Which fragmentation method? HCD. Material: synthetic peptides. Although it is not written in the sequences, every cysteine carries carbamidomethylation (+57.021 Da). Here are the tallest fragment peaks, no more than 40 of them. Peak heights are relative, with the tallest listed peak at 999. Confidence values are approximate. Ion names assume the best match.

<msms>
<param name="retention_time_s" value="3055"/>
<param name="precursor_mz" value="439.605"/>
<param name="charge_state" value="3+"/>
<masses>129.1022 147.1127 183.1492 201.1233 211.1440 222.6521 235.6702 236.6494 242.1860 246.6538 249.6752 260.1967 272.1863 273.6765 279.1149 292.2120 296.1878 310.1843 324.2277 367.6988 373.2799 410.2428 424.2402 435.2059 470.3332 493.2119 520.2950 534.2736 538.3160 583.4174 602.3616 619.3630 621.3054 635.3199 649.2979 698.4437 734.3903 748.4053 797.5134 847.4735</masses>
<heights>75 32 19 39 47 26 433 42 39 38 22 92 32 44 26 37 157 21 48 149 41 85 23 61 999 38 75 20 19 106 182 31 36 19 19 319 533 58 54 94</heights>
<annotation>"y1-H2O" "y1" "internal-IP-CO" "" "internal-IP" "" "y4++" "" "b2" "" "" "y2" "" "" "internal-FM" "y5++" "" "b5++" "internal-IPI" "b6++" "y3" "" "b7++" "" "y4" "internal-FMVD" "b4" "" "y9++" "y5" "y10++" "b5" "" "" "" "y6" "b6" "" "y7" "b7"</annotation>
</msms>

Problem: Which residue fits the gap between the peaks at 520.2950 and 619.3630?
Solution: The two peaks differ by 99.0680; this matches valine (V), residue mass 99.0684.

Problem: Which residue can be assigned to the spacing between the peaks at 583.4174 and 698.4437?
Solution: Between the peaks lies a gap of 115.0263, matching aspartate (D), for which the residue mass is 115.0269.

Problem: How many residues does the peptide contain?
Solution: Its length is 11 residues.

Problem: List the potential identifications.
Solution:
1) IKFMVDIPIIK	99%